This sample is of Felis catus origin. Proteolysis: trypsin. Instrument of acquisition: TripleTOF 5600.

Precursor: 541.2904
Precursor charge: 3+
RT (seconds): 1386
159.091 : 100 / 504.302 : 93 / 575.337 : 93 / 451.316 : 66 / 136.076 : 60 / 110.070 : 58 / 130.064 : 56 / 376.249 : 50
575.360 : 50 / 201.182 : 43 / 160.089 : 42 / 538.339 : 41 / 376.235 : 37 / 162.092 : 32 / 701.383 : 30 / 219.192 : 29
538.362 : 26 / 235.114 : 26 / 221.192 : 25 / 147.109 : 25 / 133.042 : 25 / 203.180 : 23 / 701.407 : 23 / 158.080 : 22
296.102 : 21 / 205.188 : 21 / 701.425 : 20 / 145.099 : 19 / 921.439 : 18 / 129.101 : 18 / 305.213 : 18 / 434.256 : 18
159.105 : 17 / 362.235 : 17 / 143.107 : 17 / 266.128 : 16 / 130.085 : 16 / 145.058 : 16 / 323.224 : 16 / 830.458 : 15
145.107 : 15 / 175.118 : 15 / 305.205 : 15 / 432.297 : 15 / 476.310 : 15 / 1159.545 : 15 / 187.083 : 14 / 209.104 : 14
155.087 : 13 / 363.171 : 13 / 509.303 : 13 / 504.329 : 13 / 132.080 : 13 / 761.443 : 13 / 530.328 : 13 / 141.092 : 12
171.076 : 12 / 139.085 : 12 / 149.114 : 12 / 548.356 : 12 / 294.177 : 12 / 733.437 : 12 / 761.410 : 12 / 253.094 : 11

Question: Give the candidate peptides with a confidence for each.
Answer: [+304.2054]-AQAWC[+57.0215]YSK[+304.2054]
Confidence: 99%

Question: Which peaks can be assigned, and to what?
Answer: 133.042 = imm(C(cam)) | 136.076 = imm(Y) | 159.091 = imm(W) | 376.249 = b1 | 451.316 = y1 | 476.310 = a2 | 504.302 = b2 | 538.339 = y2 | 575.337 = b3 | 701.407 = y3 | 761.410 = b4 | 921.439 = b5

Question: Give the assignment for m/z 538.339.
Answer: The peak at m/z 538.339 belongs to y2, i.e. the last 2 residues (SK), charge 1+.

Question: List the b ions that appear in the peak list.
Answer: b1, b2, b3, b4 and b5.

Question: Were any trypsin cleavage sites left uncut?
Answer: There are none.

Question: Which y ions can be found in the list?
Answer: y1, y2 and y3.